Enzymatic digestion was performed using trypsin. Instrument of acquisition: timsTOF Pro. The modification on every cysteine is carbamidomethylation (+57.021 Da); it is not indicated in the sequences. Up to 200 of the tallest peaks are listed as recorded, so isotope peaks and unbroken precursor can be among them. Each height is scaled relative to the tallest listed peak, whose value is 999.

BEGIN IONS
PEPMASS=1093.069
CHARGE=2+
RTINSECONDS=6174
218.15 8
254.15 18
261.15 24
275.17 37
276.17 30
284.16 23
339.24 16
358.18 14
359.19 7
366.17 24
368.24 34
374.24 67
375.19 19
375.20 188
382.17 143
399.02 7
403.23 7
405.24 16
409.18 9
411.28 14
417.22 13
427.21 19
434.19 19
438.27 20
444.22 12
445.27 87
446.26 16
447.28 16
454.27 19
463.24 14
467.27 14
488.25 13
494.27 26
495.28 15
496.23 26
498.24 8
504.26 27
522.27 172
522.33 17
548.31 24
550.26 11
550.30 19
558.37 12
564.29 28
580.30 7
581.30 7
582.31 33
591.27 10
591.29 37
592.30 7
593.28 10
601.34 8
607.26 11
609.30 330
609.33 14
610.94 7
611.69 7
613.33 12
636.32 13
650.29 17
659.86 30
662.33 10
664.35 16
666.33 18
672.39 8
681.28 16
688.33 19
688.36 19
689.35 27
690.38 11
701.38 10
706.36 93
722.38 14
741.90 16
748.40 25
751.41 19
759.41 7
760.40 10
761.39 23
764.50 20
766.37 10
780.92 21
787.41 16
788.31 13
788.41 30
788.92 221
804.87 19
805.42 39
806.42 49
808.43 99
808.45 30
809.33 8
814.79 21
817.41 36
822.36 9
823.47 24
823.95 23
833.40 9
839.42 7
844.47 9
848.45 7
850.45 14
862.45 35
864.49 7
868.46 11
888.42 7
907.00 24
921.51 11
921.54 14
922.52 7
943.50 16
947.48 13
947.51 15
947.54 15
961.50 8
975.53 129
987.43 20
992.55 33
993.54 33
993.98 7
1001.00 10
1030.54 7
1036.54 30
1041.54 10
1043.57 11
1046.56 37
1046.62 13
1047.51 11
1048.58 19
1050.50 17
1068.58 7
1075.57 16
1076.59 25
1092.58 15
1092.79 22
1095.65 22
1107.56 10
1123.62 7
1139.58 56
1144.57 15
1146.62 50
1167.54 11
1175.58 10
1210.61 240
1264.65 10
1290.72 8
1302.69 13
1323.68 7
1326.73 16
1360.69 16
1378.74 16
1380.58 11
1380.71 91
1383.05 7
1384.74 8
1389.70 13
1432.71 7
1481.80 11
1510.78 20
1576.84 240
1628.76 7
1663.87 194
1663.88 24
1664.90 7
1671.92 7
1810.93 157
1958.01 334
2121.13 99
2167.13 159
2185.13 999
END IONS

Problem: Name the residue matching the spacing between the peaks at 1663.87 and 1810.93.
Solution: Between the peaks lies a gap of 147.06, matching phenylalanine (F), for which the residue mass is 147.07.

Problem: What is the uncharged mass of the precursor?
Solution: Using (m/z − 1.00728) × 2, the mass is 2184.123 Da.

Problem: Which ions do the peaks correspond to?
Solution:
  218.15 y2
  254.15 PVG internal
  275.17 y3
  374.24 y4
  375.20 b3
  382.17 FFS internal
  445.27 y5
  494.27 a4
  495.28 a4 M+1
  504.26 b4-H2O
  522.27 b4
  591.29 b5-H2O
  592.30 b5-H2O M+1
  609.30 b5
  706.36 b6
  787.41 b7-H2O
  788.92 y16²⁺
  805.42 b7
  862.45 b8
  975.53 b9
  1146.62 y12-CH4SO
  1210.61 y12
  1380.71 y14
  1576.84 y16
  1663.87 y17
  1810.93 y18
  1958.01 y19
  2185.13 p

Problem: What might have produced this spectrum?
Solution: NIFFSPVGISM[+15.9949]ALSM[+15.9949]LAVGAK
ID confidence: 0.99
Not ruled out: none in contention

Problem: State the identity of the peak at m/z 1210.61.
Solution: mz=1210.61; ion=y12; description=the last 12 residues (SMALSMLAVGAK), charge 1+

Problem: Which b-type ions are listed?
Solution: b3, b4, b5, b6, b7, b8 and b9.

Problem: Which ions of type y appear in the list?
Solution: y2, y3, y4, y5, y12, y14, y16, y17, y18 and y19.